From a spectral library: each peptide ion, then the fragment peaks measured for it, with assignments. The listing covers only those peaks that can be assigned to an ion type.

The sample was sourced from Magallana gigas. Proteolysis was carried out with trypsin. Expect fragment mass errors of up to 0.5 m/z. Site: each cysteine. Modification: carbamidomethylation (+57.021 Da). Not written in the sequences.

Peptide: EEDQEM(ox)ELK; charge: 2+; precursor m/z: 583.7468
260.27 : 560 (y2)
356.24 : 601 (b3-18)
389.33 : 727 (y3)
454.66 : 1340 (y7(2+))
484.26 : 1007 (b4-18)
536.34 : 2588 (y4)
537.26 : 788 (y4 isotope)
574.75 : 9999 (precursor-18(2+))
613.27 : 917 (b5-18)
665.40 : 2018 (y5)
666.49 : 748 (y5 isotope)
760.22 : 949 (b6-18)
889.35 : 1340 (b7-18)
908.41 : 727 (y7)
1002.38 : 1492 (b8-18)
How sure: almost certain, 99%

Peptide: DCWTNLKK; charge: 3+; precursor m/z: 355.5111
276.16 : 1797 (b2)
302.42 : 1777 (y5(2+))
330.01 : 1837 (b5-18(2+))
395.47 : 9999 (y6(2+))
How sure: almost certain, 98%

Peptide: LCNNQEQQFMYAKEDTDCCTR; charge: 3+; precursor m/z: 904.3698
592.85 : 1063 (y9(2+))
596.18 : 1765 (y4)
597.18 : 517 (y4 isotope)
613.25 : 335 (b5-17)
628.42 : 1640 (y10(2+))
709.97 : 2359 (y11(2+))
742.30 : 394 (b6-17)
775.51 : 1488 (y12(2+) or y18(3+))
812.26 : 976 (y6)
849.06 : 1733 (y13(2+))
866.95 : 3125 (y20(3+))
869.43 : 596 (b7-18)
887.41 : 9984 (b7)
888.38 : 2164 (b7 isotope)
893.20 : 2629 (b14(2+))
927.27 : 991 (y7)
928.30 : 438 (y7 isotope)
977.08 : 2026 (y15(2+))
1041.59 : 3444 (y16(2+))
1056.31 : 1119 (y8)
1057.31 : 360 (y8 isotope)
1058.51 : 980 (b17(2+))
1105.33 : 830 (y17(2+))
1145.50 : 640 (b9-17)
1162.61 : 2494 (y18(2+) or b9)
1184.33 : 378 (y9)
1219.68 : 9999 (y19(2+))
1299.79 : 329 (y20(2+))
How sure: almost certain, 99%

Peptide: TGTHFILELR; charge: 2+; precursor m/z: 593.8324
288.28 : 4843 (y2)
379.29 : 602 (b4-18)
397.13 : 771 (b4)
417.31 : 823 (y3)
464.48 : 5024 (y7(2+))
514.92 : 2224 (y8(2+))
530.23 : 2228 (y4)
543.48 : 1218 (y9(2+))
544.29 : 1680 (b5)
545.24 : 684 (b5 isotope)
584.65 : 9999 (precursor-18(2+))
643.44 : 3652 (y5)
644.41 : 851 (y5 isotope)
657.40 : 1429 (b6)
658.33 : 631 (b6 isotope)
770.43 : 704 (b7)
790.48 : 4279 (y6)
791.48 : 1581 (y6 isotope)
899.49 : 3064 (b8)
927.51 : 567 (y7)
How sure: almost certain, 99%